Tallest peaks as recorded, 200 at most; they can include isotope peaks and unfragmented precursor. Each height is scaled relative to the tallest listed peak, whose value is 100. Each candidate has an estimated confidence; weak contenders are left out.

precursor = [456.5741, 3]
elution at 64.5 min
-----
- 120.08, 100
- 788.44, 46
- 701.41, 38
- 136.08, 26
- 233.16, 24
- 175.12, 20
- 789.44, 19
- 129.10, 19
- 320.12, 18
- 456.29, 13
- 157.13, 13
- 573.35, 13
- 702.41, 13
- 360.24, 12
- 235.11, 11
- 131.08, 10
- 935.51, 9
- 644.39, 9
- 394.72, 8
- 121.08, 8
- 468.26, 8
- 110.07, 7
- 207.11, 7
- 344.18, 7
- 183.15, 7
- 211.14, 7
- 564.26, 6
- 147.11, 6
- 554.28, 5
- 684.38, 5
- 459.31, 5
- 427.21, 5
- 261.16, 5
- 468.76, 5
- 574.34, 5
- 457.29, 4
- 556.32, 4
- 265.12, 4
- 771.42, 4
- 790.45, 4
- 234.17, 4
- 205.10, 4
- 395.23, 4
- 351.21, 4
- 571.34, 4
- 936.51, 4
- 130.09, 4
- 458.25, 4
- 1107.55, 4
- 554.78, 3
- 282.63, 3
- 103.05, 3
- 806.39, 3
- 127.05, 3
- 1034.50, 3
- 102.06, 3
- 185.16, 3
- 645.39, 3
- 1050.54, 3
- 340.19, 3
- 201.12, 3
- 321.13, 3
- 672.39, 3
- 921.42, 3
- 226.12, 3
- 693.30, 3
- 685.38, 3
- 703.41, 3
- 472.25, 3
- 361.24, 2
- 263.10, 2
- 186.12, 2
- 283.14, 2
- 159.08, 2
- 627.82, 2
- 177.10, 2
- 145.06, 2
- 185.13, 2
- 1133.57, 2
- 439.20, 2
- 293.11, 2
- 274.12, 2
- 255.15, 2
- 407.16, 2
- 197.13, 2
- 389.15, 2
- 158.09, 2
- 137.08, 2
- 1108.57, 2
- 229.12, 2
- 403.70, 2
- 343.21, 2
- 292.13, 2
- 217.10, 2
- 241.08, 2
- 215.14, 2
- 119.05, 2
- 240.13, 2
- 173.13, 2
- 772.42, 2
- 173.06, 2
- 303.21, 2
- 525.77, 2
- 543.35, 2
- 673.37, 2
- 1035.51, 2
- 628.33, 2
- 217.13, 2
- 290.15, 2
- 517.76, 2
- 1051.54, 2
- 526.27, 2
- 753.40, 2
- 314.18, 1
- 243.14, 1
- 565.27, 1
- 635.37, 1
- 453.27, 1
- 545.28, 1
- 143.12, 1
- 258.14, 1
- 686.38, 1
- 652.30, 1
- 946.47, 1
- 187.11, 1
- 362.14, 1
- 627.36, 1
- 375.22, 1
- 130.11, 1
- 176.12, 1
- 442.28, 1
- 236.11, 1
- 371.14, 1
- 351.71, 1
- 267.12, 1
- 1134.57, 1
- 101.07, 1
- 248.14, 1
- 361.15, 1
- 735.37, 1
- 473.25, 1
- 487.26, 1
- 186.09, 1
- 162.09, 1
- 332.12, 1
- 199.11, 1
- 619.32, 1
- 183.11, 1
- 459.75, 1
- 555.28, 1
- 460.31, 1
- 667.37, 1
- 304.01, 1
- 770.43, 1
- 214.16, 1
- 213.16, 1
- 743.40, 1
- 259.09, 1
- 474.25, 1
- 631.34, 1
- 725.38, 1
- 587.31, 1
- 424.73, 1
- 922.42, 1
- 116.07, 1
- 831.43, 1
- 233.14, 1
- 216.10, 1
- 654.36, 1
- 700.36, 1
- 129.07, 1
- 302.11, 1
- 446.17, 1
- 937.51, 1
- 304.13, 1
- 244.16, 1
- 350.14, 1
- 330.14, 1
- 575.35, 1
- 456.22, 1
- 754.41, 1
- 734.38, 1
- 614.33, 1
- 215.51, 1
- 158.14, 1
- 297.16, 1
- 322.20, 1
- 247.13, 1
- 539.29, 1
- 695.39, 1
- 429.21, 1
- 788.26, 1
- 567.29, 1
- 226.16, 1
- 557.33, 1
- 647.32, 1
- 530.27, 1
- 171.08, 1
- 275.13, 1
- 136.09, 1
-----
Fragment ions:
101.07: internal-GA-CO
120.08: immonium F
121.08: immonium F isotope
127.05: internal-SG-H2O
129.07: internal-GA
145.06: internal-SG
158.09: y1-NH3
173.06: internal-GD
175.12: y1
176.12: y1 isotope
177.10: internal-FG-CO
186.09: internal-AN
186.12: internal-GK
205.10: internal-FG
207.11: internal-FS-CO
216.10: internal-SGA
217.10: internal-FS-H2O
233.16: a2
234.17: a2 isotope
235.11: internal-FS
236.11: internal-FS isotope
261.16: b2
263.10: internal-DF
274.12: internal-FSG-H2O
275.13: internal-FSG-H2O isotope
292.13: internal-FSG
303.21: y2
314.18: y6-NH3++
320.12: internal-FGD
321.13: internal-FGD isotope
330.14: internal-SGAN
343.21: y3-NH3
351.21: y7++
351.71: y7++ isotope
360.24: y3
361.24: y3 isotope
394.72: y8++
395.23: y8++ isotope
407.16: internal-GDFS
442.28: y4-NH3
459.31: y4
460.31: y4 isotope
468.26: y9++
468.76: y9++ isotope
525.77: y10++
526.27: y10++ isotope
545.28: y11-H2O++
554.28: y11++
556.32: y5-NH3
557.33: y5-NH3 isotope
573.35: y5
574.34: y5 isotope
575.35: y5 2nd isotope
627.36: y6-NH3
627.82: y12++
644.39: y6
645.39: y6 isotope
684.38: y7-NH3
701.41: y7
702.41: y7 isotope
703.41: y7 2nd isotope
770.43: y8-H2O
771.42: y8-NH3
772.42: y8-NH3 isotope
788.44: y8
789.44: y8 isotope
790.45: y8 2nd isotope
935.51: y9
936.51: y9 isotope
937.51: y9 2nd isotope
1050.54: y10
1051.54: y10 isotope
1107.55: y11
Best match: IFGDFSGANVGKR
Conf.: 99%
Elemental formula: C61H94N18O18
Precursor error: +0.8 ppm
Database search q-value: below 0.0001
Protein: Protein translocase subunit SecD (secD, A0AAI8QGP3)
Position in protein: 330-342
Protein's organism: Helicobacter cinaedi
Neutral mass: 1366.700 Da

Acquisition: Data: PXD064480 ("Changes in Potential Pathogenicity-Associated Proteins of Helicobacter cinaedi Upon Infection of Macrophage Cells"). Origin (species): Helicobacter cinaedi CCUG 18818 = ATCC BAA-847. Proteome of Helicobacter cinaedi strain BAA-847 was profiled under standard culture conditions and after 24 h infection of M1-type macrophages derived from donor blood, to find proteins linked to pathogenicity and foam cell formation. Conditions of this sample: strain: ATCC BAA-847. enzyme=trypsin. Spectra from Q Exactive HF.